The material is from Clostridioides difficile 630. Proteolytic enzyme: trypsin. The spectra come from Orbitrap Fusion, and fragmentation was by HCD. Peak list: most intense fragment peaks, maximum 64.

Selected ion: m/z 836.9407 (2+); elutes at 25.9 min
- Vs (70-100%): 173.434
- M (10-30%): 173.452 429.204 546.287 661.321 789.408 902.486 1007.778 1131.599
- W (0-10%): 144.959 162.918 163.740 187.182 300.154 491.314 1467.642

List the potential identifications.
IADELTQLKDEIER (0.99)

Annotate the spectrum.
| m/z | ion |
|---|---|
| 300.15 | b3 |
| 429.20 | b4 |
| 546.29 | y4 |
| 661.32 | y5 |
| 789.41 | y6 |
| 902.49 | y7 |
| 1131.60 | y9 |